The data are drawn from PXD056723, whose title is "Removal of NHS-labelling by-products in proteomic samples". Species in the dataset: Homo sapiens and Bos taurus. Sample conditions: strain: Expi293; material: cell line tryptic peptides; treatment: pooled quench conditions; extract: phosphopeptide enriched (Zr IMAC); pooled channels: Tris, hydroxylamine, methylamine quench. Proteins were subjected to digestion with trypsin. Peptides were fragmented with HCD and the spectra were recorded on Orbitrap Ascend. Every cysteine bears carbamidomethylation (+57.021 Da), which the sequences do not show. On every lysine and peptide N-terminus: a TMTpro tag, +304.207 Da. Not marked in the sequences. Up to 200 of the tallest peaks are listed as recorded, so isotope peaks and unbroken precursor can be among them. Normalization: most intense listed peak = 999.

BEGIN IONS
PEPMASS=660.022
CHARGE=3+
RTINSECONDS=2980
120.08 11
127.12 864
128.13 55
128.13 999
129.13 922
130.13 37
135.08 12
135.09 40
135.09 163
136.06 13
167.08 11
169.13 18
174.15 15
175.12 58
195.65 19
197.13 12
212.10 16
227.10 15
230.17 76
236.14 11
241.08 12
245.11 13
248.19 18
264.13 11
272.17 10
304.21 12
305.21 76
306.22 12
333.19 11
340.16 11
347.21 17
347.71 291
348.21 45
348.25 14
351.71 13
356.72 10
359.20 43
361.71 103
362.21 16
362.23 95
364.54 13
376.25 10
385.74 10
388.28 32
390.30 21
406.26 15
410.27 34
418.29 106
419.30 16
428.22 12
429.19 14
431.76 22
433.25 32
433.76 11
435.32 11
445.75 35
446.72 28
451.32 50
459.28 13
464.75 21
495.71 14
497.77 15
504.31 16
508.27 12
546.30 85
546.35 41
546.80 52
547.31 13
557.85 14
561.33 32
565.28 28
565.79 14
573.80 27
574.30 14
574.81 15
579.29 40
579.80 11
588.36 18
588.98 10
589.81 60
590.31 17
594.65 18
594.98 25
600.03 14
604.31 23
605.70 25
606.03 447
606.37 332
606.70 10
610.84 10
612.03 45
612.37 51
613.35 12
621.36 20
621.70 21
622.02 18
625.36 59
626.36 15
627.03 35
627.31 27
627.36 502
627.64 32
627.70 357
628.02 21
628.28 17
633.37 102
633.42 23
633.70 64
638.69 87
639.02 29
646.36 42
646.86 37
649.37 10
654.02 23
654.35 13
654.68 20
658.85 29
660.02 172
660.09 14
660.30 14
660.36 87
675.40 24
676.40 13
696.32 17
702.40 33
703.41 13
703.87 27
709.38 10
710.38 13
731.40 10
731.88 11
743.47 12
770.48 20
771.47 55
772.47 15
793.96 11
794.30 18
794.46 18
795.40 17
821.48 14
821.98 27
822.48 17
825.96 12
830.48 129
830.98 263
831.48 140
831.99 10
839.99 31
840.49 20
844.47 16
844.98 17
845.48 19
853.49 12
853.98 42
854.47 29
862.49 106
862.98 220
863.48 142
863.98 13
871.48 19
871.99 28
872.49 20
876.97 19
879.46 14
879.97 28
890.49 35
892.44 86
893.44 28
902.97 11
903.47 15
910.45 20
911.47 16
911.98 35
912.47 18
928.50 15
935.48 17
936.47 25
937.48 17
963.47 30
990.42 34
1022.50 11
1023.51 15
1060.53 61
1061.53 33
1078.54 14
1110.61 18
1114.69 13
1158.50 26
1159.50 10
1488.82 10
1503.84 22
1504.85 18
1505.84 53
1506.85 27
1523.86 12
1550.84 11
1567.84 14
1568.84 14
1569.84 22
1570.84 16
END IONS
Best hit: AQGPLPNQHS[Phospho]LK, probability 95%
Monoisotopic mass: 1977.0694 Da; Cleavages seen: 7 of 11; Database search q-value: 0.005; From protein: Angiomotin (AMOT, Q4VCS5); Protein positions: 220-231; Taxon: Homo sapiens
Assignments: reporter ion at 127.12, reporter ion at 128.13, reporter ion at 128.13, reporter ion at 129.13, reporter ion at 130.13, cleaved tag at 305.21, cleaved tag isotope at 306.22, a1 at 348.25, b1 at 376.25, y4-H3PO4^2 at 385.74, y1 at 451.32, b2 at 504.31, b3 at 561.33, y7^2 at 604.31, prec-H3PO4^3 at 627.36, prec-H3PO4^3 isotope at 627.70, y3-H3PO4 at 633.42, prec-H2O^3 at 654.02, prec-H2O^3 isotope at 654.35, prec-H2O^3 2nd isotope at 654.68, prec^3 at 660.02, prec^3 isotope at 660.36, y9^2 at 709.38, y3 at 731.40, a5 at 743.47, y4-H3PO4 at 770.48, b5 at 771.47, b5 isotope at 772.47, b8 at 1110.61